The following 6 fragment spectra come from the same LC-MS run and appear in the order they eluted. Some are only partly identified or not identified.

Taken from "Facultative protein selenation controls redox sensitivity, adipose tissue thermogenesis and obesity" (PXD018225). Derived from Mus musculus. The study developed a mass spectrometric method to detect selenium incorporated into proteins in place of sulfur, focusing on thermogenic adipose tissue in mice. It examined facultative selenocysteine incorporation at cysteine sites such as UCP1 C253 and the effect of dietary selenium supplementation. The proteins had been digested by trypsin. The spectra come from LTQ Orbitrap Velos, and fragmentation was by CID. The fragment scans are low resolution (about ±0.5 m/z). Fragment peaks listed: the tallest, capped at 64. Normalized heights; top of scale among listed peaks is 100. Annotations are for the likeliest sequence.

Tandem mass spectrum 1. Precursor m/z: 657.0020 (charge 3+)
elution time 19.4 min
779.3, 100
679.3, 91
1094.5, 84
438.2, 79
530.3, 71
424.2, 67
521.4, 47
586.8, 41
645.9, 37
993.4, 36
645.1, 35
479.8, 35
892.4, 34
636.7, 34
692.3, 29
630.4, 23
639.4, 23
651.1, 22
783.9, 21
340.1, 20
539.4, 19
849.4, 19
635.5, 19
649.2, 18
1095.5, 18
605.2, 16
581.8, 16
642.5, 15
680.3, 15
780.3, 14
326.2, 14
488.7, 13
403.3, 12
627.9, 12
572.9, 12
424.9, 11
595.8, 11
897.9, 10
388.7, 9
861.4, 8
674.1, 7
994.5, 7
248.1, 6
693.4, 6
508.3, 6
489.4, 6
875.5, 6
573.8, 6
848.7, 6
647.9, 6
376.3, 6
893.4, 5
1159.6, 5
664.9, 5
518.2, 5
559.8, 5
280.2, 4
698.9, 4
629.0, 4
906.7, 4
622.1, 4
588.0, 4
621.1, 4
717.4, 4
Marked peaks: 340.1 b5²⁺ | 388.7 b6²⁺ | 403.3 y3 | 438.2 b7²⁺ | 479.8 b8-H2O²⁺ | 518.2 y4 | 530.3 b9-H2O²⁺ | 539.4 b9²⁺ | 586.8 b10-H2O²⁺ | 595.8 b10²⁺ | 605.2 y5 | 630.4 b11-H2O²⁺ | 639.4 b11²⁺ | 645.9 y12²⁺ | 651.1 parent-H2O³⁺ | 679.3 b5 | 680.3 b5 iso1 | 692.3 y6 | 693.4 y6 iso1 | 717.4 b13-H2O²⁺ | 779.3 y7 | 780.3 y7 iso1 | 783.9 b14²⁺ | 875.5 b7 | 892.4 y8 | 893.4 y8 iso1 | 897.9 b16²⁺ | 993.4 y9 | 994.5 y9 iso1 | 1094.5 y10 | 1095.5 y10 iso1
Top hit: (tmt)-Q(-nh3)GSGHPVTTISSSDVER (favoured, 70%)

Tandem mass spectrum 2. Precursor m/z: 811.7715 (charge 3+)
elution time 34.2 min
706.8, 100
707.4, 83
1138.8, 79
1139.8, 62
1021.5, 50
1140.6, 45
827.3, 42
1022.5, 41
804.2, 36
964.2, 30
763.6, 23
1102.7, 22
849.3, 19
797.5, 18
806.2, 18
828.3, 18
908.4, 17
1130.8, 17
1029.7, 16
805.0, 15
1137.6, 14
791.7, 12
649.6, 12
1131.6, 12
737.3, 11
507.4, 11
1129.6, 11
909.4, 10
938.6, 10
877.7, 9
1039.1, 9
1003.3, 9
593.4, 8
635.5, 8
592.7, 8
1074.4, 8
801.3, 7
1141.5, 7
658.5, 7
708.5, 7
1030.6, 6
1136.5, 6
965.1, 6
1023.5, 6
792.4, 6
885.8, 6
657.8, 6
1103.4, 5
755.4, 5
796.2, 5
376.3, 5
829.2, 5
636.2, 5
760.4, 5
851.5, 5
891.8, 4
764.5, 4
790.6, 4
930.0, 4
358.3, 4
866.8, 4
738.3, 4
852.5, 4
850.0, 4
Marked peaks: 376.3 y1 | 507.4 y2 | 592.7 b8²⁺ | 636.2 y3 | 649.6 b9²⁺ | 706.8 b10²⁺ | 737.3 y4 | 738.3 y4 iso1 | 763.6 b11²⁺ | 791.7 b12²⁺ | 804.2 y10²⁺ | 827.3 b7 | 828.3 b7 iso1 | 849.3 b13²⁺ | 851.5 y5 | 908.4 y6 | 909.4 y6 iso1 | 938.6 y13²⁺ | 964.2 b15²⁺ | 1003.3 y14²⁺ or y7-H2O | 1021.5 y7 | 1022.5 y7 iso1 | 1029.7 b16²⁺ or y15-H2O²⁺ | 1136.5 y8
Top hit: (tmt)-GAAEDGD(-h2o)K(tmt)LDIGNTEMK(tmt) (favoured, 70%) or (tmt)-GAAED(-h2o)GDK(tmt)LDIGNTEMK(tmt) (outside chance, 20%)
From protein: B-cell receptor-associated protein 31 (Bcap31, Q61335) | Location: 160-176

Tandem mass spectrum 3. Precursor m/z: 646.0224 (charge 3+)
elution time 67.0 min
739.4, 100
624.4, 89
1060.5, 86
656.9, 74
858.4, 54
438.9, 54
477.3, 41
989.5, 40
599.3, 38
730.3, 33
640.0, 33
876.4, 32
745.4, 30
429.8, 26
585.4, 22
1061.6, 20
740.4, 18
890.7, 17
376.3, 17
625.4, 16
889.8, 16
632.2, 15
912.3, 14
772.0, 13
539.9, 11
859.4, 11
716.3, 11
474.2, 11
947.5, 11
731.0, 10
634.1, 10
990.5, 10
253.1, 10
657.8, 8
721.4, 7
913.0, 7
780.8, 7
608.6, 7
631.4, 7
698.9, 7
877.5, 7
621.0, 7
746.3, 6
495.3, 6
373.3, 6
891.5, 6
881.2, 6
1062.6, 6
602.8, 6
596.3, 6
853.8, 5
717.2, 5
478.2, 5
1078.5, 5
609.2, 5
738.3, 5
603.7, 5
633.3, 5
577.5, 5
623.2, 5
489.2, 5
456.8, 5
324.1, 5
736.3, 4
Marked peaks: 376.3 y1 | 438.9 y5²⁺ | 474.2 y6²⁺ | 477.3 y2 | 478.2 y2 iso1 | 489.2 b2 | 495.3 b6²⁺ | 539.9 y7²⁺ | 596.3 y8²⁺ | 599.3 b8²⁺ | 624.4 y3 | 625.4 y3 iso1 | 632.2 b3 | 633.3 b3 iso1 | 640.0 parent-H2O³⁺ | 656.9 b9²⁺ | 730.3 b10²⁺ | 739.4 y4 | 740.4 y4 iso1 | 745.4 b4 | 746.3 b4 iso1 | 772.0 b11-H2O²⁺ | 780.8 b11²⁺ | 858.4 b5 | 876.4 y5 | 877.5 y5 iso1 | 947.5 y6 | 989.5 b6 | 990.5 b6 iso1 | 1060.5 b7 | 1061.6 b7 iso1 | 1078.5 y7
Top hit: (tmt)-MQE(me)LLMAHDFTK(tmt) (probable, 85%)
Modifications: a TMT 6/10/11-plex tag on the N-terminus, methylation on E3 and a TMT 6/10/11-plex tag on K12 | Formula: C81[13C]8H144N18[15N]2O23S2 | Calculated monoisotopic mass: 1935.0364 Da | Mass error: +4.6 ppm | From protein: EH domain-containing protein 2 (Ehd2, Q8BH64) | Location: 359-370 | Residues whose order the peaks leave open: M1-Q2

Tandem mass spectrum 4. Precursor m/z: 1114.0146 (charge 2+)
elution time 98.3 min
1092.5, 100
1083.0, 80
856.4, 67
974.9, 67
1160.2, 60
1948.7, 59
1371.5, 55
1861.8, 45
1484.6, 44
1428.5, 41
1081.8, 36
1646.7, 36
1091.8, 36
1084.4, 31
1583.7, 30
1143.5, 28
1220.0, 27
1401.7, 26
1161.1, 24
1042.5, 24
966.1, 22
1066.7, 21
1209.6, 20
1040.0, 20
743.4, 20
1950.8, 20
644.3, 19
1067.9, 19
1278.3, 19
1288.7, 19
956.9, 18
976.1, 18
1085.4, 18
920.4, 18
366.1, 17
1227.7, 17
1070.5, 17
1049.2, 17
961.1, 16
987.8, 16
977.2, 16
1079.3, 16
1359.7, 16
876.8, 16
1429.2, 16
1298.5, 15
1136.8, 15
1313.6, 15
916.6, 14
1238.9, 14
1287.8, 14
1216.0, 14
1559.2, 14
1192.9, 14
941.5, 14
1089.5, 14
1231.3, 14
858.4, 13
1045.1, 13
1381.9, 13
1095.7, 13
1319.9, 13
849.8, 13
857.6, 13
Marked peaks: 366.1 y3 | 644.3 b4 | 743.4 b5 | 856.4 b6 | 857.6 b6 iso1 | 1066.7 b7-H2O | 1084.4 b7 | 1085.4 b7 iso1 | 1143.5 y11 | 1371.5 y12 | 1428.5 b11 | 1484.6 y13 | 1583.7 y14 | 1646.7 b13 | 1861.8 b15 | 1948.7 b16
Top hit: (tmt)-DAEVVLC(nem)GGTESMSQSPY (probable, 90%)
Modifications: a TMT 6/10/11-plex tag on the N-terminus and N-ethylmaleimide on C7 | Formula: C91[13C]4H148N21[15N]O35S2 | Calculated monoisotopic mass: 2226.0023 Da | Mass error: +5.5 ppm | From protein: 3-ketoacyl-CoA thiolase, mitochondrial (Acaa2, Q8BWT1) | Location: 110-127 | Residues whose order the peaks leave open: D1-V4, G8-E11, S12-M13, S14-Q15, P17-Y18

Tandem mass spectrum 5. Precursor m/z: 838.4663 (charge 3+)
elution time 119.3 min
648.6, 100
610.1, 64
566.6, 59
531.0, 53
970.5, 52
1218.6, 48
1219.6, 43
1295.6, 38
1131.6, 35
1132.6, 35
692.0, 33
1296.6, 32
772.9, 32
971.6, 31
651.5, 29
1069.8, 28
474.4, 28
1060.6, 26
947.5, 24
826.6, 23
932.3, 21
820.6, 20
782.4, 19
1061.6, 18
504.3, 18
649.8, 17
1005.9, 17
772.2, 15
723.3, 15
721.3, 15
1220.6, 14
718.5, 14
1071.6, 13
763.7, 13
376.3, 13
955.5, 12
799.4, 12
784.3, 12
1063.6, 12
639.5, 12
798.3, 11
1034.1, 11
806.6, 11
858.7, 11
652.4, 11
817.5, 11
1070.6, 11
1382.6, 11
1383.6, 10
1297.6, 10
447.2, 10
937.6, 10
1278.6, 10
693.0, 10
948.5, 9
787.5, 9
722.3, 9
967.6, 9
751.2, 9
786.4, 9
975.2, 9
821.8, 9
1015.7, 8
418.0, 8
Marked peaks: 376.3 y1 | 447.2 y2 | 504.3 y3 | 531.0 b7²⁺ | 610.1 b9²⁺ | 648.6 y10²⁺ | 651.5 y4 | 652.4 y4 iso1 | 692.0 y11²⁺ | 721.3 b4 | 722.3 b4 iso1 | 798.3 y5 | 858.7 b14²⁺ | 932.3 b15²⁺ | 947.5 b6 | 948.5 b6 iso1 | 970.5 y7 | 971.6 y7 iso1 | 1060.6 b7 | 1061.6 b7 iso1 | 1069.8 b18²⁺ | 1131.6 b8 | 1218.6 b9 | 1219.6 b9 iso1 | 1278.6 y10-NH3 | 1295.6 y10 | 1296.6 y10 iso1 | 1382.6 y11 | 1383.6 y11 iso1
Top hit: (tmt)-AEYQILLASPEVN(deam)GFFGAK(tmt) (probable, 95%)
Modifications: a TMT 6/10/11-plex tag on the N-terminus, deamidation on N13 and a TMT 6/10/11-plex tag on K19 | Formula: C112[13C]8H183N23[15N]2O33 | Calculated monoisotopic mass: 2512.3619 Da | Mass error: +6.0 ppm | From protein: CDP-diacylglycerol--glycerol-3-phosphate 3-phosphatidyltransferase, mitochondrial (Pgs1, Q8BHF7) | Location: 401-419 | Residues whose order the peaks leave open: A1-Q4, P10-V12, N13-G14

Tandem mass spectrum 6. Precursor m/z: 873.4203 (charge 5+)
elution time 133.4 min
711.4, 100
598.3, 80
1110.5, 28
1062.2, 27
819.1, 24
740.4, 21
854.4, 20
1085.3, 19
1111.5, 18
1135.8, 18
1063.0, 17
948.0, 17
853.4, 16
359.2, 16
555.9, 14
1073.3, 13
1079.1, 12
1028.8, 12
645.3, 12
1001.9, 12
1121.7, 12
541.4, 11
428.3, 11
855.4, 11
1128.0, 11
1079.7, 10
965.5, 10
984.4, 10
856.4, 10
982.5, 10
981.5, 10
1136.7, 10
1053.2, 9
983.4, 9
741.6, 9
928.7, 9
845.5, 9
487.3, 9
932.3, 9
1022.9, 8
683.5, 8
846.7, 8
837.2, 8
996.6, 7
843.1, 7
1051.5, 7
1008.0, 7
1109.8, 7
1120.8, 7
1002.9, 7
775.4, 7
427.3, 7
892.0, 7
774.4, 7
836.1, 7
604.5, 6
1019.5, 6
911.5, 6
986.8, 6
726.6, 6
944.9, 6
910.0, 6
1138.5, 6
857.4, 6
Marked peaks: 359.2 y3 | 487.3 y4 | 645.3 y6 | 740.4 b4 | 774.4 y7 | 845.5 y8 | 853.4 b5 | 948.0 y19²⁺ | 981.5 b6 | 1019.5 y10 | 1062.2 y22²⁺ | 1110.5 b7 | 1111.5 b7 iso1 | 1135.8 y23²⁺
Top hit: (tmt)-MYTDIQEPMLNAAQEQFGGNPFASLVSSSSSAEGTQPSR picked at isotope +1 (probable, 85%)
Modifications: a TMT 6/10/11-plex tag on the N-terminus | Formula: C183[13C]4H290N49[15N]O66S2 | Calculated monoisotopic mass: 4361.0419 Da | From protein: Ubiquilin-1 (Ubqln1, Q8R317) | Location: 266-304 | Residues whose order the peaks leave open: M1-D4, P8-Q16, G18-N20, P21-S29, G34-T35, P37-R39